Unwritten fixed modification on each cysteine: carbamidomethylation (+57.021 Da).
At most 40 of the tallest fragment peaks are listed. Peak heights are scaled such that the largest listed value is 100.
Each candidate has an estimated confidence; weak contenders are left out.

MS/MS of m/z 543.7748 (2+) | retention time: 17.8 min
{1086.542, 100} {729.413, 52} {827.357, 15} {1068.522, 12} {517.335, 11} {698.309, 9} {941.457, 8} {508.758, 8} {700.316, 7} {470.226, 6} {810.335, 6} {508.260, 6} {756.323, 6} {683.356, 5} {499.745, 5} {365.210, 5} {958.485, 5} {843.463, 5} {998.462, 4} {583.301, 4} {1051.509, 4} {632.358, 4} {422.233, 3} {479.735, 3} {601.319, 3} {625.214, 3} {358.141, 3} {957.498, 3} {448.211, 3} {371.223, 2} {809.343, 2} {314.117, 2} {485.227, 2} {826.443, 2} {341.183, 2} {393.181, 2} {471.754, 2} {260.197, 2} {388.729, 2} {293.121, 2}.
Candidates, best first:
1) AGDNPDKELK | 0.99
PTMs: none | Mass error: -0.2 ppm | Matched intensity: 78% | Cleavages seen: 8 of 9 | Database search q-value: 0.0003 | Neutral mass: 1085.535 Da
Labelled peaks:
y2+	260.197
internal PDK	341.183
b4+	358.141
y6++	365.210
y3-H2O+	371.223
y7++	422.233
internal PDKE	470.226
y9-NH3++	499.745
y9++	508.260
y4+	517.335
y5+	632.358
b7+	698.309
y6+	729.413
b8-H2O+	809.343
b8-NH3+	810.335
y7-NH3+	826.443
b8+	827.357
y7+	843.463
y8-NH3+	941.457
y8+	958.485
y9-NH3+	998.462
p+	1086.542

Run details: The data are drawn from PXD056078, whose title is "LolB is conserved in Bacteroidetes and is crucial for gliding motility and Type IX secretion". The sample under study is from Flavobacterium johnsoniae. Digestion: trypsin. The peptides were measured on timsTOF Pro.